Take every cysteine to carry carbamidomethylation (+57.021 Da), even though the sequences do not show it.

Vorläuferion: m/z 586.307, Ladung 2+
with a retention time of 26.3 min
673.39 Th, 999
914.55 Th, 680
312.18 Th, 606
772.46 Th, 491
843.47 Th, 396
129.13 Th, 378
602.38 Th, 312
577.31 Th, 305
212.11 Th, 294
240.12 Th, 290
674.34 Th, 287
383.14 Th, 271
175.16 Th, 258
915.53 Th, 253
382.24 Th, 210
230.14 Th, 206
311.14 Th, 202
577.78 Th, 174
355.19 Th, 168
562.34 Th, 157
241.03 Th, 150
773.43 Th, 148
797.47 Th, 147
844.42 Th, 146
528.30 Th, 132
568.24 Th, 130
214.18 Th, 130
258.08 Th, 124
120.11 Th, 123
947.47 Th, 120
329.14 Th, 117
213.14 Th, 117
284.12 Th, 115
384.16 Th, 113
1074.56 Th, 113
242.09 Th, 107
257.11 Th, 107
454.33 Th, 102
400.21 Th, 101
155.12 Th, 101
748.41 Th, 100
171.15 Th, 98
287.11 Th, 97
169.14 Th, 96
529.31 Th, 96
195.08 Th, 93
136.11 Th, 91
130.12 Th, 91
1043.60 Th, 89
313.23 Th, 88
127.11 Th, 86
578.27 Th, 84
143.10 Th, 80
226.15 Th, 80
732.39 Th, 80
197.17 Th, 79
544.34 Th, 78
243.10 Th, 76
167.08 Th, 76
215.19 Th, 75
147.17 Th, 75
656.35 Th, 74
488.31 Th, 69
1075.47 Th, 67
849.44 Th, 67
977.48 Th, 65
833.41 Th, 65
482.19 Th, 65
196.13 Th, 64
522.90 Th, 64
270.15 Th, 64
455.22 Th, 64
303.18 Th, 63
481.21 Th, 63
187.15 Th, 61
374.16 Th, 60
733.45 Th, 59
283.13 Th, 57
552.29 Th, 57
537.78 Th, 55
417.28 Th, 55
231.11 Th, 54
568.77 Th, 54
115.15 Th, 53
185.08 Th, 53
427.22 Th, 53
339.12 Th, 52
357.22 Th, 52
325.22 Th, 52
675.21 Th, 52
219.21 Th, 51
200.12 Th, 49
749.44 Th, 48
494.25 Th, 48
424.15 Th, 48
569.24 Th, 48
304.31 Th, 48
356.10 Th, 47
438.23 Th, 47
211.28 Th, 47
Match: QEAAVANALER
ID confidence: 0.99
Calculated monoisotopic mass: 1170.5993 Da | Share of listed intensity explained: 51% | Bond coverage: 9 of 10 | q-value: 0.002 | Source protein: Uncharacterized protein (CHLRE_12g497350v5, A0A2K3D3G3) | Organism: Chlamydomonas reinhardtii | Neutral mass: 1170.599 Da
Peak labels:
y1	175.16
a2	230.14
b2-H2O	240.12
b2	258.08
b3-H2O	311.14
b3-NH3	312.18
b3	329.14
b4-H2O	382.24
b4-NH3	383.14
b4	400.21
y3	417.28
b5-H2O	481.21
b5-NH3	482.19
y4	488.31
b6-H2O	552.29
p-H2O(2+)	577.31
y5	602.38
y6	673.39
y6 13C	674.34
y7	772.46
y7 13C	773.43
y8	843.47
y8 13C	844.42
y9	914.55
y9 13C	915.53
y10	1043.60

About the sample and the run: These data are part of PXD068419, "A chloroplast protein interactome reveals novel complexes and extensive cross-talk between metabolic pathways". The specimen is from Chlamydomonas reinhardtii. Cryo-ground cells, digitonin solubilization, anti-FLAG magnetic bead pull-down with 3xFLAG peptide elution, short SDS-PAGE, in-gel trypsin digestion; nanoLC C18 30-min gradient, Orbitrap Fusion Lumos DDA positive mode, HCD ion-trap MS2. The sample: material: cells; genotype: expressing Venus-3xFLAG-tagged chloroplast protein; treatment: anti-FLAG affinity purification; medium: TP medium, air bubbling, 150 umol photons m-2 s-1 light; extract: FLAG pull-down eluate, in-gel tryptic digest. The enzyme used for digestion was trypsin. The mass spectrometer was Orbitrap Fusion Lumos. Low-resolution MS/MS; allow 0.5 m/z on fragment masses.